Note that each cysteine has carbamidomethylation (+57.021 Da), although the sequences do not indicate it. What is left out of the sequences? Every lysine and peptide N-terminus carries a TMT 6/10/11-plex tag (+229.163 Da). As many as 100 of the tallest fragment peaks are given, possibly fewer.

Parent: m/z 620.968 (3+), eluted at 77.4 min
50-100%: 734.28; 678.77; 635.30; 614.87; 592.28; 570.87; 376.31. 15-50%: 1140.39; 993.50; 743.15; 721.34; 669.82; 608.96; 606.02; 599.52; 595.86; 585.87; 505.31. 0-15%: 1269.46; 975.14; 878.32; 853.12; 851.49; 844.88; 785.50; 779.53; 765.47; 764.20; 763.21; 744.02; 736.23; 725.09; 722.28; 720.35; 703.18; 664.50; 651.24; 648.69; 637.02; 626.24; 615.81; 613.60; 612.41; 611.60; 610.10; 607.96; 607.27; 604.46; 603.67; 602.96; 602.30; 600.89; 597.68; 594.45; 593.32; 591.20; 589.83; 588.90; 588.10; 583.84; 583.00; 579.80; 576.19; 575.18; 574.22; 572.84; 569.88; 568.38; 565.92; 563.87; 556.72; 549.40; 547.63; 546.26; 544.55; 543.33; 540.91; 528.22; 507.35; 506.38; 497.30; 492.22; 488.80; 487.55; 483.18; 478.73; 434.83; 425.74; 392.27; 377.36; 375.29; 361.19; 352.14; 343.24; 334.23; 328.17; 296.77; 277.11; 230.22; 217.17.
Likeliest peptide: FEEQDDFESEK (very high, 99%)
Mods: only the fixed ones
Theoretical neutral mass: 1859.8831 Da
Share of listed intensity explained: 56%
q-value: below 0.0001
Protein: Oxysterol-binding protein-related protein 8 (Osbpl8, B9EJ86)
Position in protein: 675-685
Measured neutral mass: 1859.882 Da
Residues the ladder does not order: F1-D5
Fragment ions: 614.87 p-H2O+++, 635.30 b3 or b8++, 376.31 y1, 592.28 y3, 570.87 b7++, 678.77 b9++ or y9++, 505.31 y2, 993.50 b6, 743.15 y10++ or b10++, 721.34 y4, 1140.39 b7, 497.30 b6++, 593.32 y3 13C, 434.83 y5++, 361.19 y4++, 574.22 y3-H2O, 425.74 y5-H2O++, 878.32 b5, 1269.46 b8, 722.28 y4 13C, 575.18 y3-H2O 13C, 492.22 y6++

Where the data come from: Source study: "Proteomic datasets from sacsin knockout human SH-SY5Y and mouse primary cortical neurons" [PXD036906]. Origin (species): Mus musculus. The protein sample was treated with trypsin for digestion. The spectra were recorded with CID fragmentation. Low-resolution MS/MS; allow 0.5 m/z on fragment masses.